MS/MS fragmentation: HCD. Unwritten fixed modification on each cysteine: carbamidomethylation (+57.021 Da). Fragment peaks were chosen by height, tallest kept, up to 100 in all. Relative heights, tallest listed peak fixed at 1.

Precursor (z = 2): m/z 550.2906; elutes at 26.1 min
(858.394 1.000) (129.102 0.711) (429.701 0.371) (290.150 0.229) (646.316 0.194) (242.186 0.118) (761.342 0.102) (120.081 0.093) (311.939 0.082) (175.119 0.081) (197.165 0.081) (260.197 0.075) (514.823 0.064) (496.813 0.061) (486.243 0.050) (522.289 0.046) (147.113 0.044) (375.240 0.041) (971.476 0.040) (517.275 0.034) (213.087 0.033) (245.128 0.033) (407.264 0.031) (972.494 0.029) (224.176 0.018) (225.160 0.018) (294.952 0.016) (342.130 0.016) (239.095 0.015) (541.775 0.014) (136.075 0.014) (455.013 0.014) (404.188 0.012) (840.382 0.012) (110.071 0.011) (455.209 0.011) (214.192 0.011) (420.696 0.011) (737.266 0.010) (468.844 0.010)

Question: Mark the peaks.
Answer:
175.119 y1 +R
404.188 y3 +ND
517.275 y4 +I
646.316 y5 +E
761.342 y6 +D
858.394 y7 +P
429.701 y7^2
971.476 y8 +I
486.243 y8^2
242.186 b2 +KI
840.382 y7-H2O
420.696 y7-H2O^2
224.176 b2-H2O
225.160 b2-NH3
214.192 a2
541.775 precursor-NH3^2
213.087 internal-PD
342.130 internal-PDE

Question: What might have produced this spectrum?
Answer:
  KIPDEINDR	99%

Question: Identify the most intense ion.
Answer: The annotation at m/z 858.394 is y7, which stands for the last 7 residues (PDEINDR), charge 1+.

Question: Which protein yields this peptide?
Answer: Programmed cell death protein 10 (PDCD10, Q9BUL8), residues 116 to 124.

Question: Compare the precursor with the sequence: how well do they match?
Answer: The calculated value is m/z 550.2907, and the resulting error is -0.3 ppm.

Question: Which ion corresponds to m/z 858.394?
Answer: The peak at m/z 858.394 is the ion y7, which here means the last 7 residues (PDEINDR), charge 1+.